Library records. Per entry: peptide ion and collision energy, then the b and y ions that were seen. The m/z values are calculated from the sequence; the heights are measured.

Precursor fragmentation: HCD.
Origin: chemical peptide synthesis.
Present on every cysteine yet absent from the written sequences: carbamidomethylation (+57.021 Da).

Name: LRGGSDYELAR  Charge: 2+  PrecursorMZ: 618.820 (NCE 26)
(175.119 : 310) "y1",(270.192 : 190) "b2",(359.240 : 250) "y3",(562.278 : 120) "y10++",(586.294 : 999) "b6",(651.346 : 869) "y5",(766.373 : 40) "y6",(878.400 : 450) "b8"
(910.427 : 40) "y8",(967.448 : 609) "y9",(991.484 : 150) "b9",(1062.521 : 280) "b10"

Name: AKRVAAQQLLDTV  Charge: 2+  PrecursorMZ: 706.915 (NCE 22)
(200.139 : 10) "b2",(219.134 : 110) "y2",(334.161 : 50) "y3",(356.240 : 20) "b3",(427.254 : 40) "b8++",(447.245 : 50) "y4",(455.309 : 20) "b4",(483.796 : 220) "b9++"
(526.346 : 120) "b5",(540.338 : 509) "b10++",(560.329 : 40) "y5",(597.383 : 50) "b6",(597.851 : 999) "b11++",(648.375 : 779) "b12++",(688.388 : 40) "y6",(725.442 : 80) "b7"
(816.446 : 20) "y7",(853.500 : 70) "b8",(966.584 : 100) "b9",(1079.668 : 80) "b10",(1194.695 : 60) "b11"

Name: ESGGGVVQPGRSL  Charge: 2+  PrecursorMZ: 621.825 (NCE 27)
(217.082 : 30) "b2",(219.134 : 20) "y2",(388.146 : 40) "b5",(432.257 : 30) "y4",(487.215 : 120) "b6",(513.788 : 20) "y11++",(529.309 : 999) "y5",(557.304 : 10) "y12++"
(586.283 : 70) "b7",(657.368 : 420) "y6",(714.342 : 70) "b8",(756.436 : 450) "y7",(855.505 : 50) "y8",(912.526 : 50) "y9",(969.548 : 40) "y10",(1026.569 : 70) "y11"

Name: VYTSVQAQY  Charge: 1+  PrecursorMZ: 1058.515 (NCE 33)
(263.139 : 999) "b2",(310.140 : 519) "y2",(364.187 : 440) "b3",(381.177 : 200) "y3",(451.219 : 426) "b4",(509.235 : 240) "y4",(550.287 : 293) "b5",(608.304 : 40) "y5"
(678.346 : 146) "b6",(749.383 : 200) "b7"

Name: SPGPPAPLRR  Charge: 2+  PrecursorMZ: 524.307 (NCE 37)
(175.119 : 869) "y1",(185.092 : 320) "b2",(242.114 : 200) "b3",(306.701 : 30) "y5++",(339.166 : 70) "b4",(355.227 : 180) "y6++",(403.753 : 999) "y7++",(432.264 : 729) "y8++"
(480.791 : 689) "y9++",(541.357 : 200) "y4",(612.394 : 60) "y5",(709.447 : 360) "y6",(806.500 : 180) "y7",(863.521 : 200) "y8",(873.494 : 170) "b9"

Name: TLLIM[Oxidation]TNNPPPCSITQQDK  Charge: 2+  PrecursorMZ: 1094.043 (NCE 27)
(215.139 : 43) "b2",(262.140 : 43) "y2",(328.223 : 100) "b3",(390.198 : 86) "y3",(518.257 : 57) "y4",(588.343 : 43) "b5",(619.305 : 128) "y5",(732.389 : 43) "y6"
(803.433 : 43) "b7",(819.421 : 43) "y7",(917.476 : 171) "b8",(930.435 : 71) "y16++",(1076.504 : 171) "y9",(1173.557 : 271) "y10",(1270.610 : 999) "y11",(1384.653 : 100) "y12"
(1498.695 : 57) "y13",(1599.743 : 43) "y14"

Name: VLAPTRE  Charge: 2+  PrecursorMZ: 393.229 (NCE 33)
(213.160 : 320) "b2",(251.635 : 210) "y4++",(284.197 : 20) "b3",(304.162 : 20) "y2",(405.209 : 70) "y3",(502.262 : 619) "y4",(573.299 : 999) "y5",(686.383 : 260) "y6"

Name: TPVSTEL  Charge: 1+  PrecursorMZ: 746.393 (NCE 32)
(199.108 : 849) "b2",(261.145 : 190) "y2",(298.176 : 999) "b3",(385.208 : 759) "b4",(486.256 : 210) "b5",(615.298 : 460) "b6",(645.345 : 210) "y6"

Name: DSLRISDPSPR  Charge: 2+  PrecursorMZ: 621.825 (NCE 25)
(456.257 : 999) "y4",(564.312 : 57) "y10++",(672.367 : 29) "b6",(787.394 : 828) "b7"

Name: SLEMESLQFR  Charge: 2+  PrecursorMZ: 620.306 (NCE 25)
(175.119 : 100) "y1",(201.123 : 769) "b2",(322.187 : 270) "y2",(330.166 : 529) "b3",(390.206 : 10) "y6++",(450.246 : 330) "y3",(455.726 : 50) "y7++",(461.206 : 110) "b4"
(520.247 : 130) "y8++",(563.330 : 220) "y4",(576.790 : 40) "y9++",(590.249 : 80) "b5",(650.362 : 669) "y5",(677.281 : 40) "b6",(779.405 : 749) "y6",(790.365 : 10) "b7"
(910.445 : 949) "y7",(918.424 : 20) "b8",(1039.488 : 999) "y8"